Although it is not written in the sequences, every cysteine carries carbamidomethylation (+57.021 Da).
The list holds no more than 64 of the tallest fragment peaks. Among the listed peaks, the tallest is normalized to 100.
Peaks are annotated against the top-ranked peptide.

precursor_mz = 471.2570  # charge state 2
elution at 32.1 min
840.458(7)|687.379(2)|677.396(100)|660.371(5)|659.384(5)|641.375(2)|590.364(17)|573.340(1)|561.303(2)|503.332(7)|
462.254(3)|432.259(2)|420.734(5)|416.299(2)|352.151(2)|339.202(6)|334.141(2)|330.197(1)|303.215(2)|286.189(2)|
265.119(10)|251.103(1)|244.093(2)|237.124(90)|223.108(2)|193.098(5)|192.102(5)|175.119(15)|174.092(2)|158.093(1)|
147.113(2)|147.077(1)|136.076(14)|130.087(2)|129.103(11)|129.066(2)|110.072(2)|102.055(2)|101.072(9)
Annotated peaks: 175.119: y1 +R, 303.215: y2 +K, 416.299: y3 +L, 503.332: y4 +S, 590.364: y5 +S, 677.396: y6 +S, 339.202: y6++, 840.458: y7 +Y, 420.734: y7++, 265.119: b2 +TY, 352.151: b3 +S, 158.093: y1-NH3, 286.189: y2-NH3, 573.340: y5-NH3, 659.384: y6-H2O, 660.371: y6-NH3, 330.197: y6-H2O++, 334.141: b3-H2O, 237.124: a2, 462.254: parent-H2O++, 223.108: int YS-CO, 251.103: int YS, 136.076: imm(Y)
What it could be:
1. TYSSSLKR	0.99
Modifications: none
Calculated mass: 940.4978 Da
Mass error: +1.8 ppm
Bonds covered: 7 of 7
Protein match: Ladinin-1 (LAD1, O00515)
Location: 361-368
Organism: Homo sapiens

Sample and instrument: The biological source of the sample is Homo sapiens. Sample conditions: material: cell line; strain: PEO1. The proteins were cleaved with trypsin. Fragmentation mode: HCD.